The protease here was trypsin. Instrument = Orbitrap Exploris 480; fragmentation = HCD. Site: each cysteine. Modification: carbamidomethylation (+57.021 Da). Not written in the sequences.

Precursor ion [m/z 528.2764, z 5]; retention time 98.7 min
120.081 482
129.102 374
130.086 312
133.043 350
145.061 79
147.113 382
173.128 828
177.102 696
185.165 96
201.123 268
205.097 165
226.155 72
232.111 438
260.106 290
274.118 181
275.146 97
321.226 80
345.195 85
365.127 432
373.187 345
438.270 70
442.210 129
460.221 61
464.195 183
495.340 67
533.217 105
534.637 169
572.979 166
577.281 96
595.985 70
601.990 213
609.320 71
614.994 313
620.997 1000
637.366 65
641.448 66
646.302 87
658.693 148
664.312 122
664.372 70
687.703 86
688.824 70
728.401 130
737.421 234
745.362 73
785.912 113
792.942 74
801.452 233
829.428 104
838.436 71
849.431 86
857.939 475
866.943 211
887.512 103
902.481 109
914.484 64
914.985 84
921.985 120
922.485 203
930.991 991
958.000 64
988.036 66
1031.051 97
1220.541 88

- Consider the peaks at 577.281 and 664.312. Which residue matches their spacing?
  The step is 87.031; serine (S) has residue mass 87.032 and matches it.

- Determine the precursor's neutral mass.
  The expression (m/z − 1.00728) × 5 evaluates to 2636.346 Da.

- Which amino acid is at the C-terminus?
  Residue: lysine (K).

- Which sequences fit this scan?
  GFCVISLGSDQSIRMVMDRLPKK
Chance of being right: 90%

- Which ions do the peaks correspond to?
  {"147.11": "y1", "641.45": "y5", "321.23": "y5++", "887.51": "y7", "637.37": "y10++", "737.42": "y12++", "801.45": "y13++", "534.64": "y13+++", "572.98": "y14+++", "902.48": "y15++", "601.99": "y15+++", "930.99": "y16++", "621.00": "y16+++", "658.69": "y17+++", "1031.05": "y18++", "687.70": "y18+++", "205.10": "b2", "365.13": "b3", "464.20": "b4", "577.28": "b5", "664.31": "b6", "129.10": "y1-H2O", "130.09": "y1-NH3", "792.94": "y13-NH3++", "921.99": "y16-H2O++", "922.49": "y16-NH3++", "646.30": "b6-H2O", "177.10": "a2", "145.06": "int. GS", "173.13": "int. IS-CO", "201.12": "int. IS", "226.16": "int. PK", "232.11": "int. CV-CO", "260.11": "int. CV", "373.19": "int. CVI", "460.22": "int. CVIS", "495.34": "int. RLPK", "120.08": "immonium F", "133.04": "immonium C(cam)"}

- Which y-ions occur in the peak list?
  y1, y5, y7, y10, y12, y13, y14, y15, y16, y17 and y18.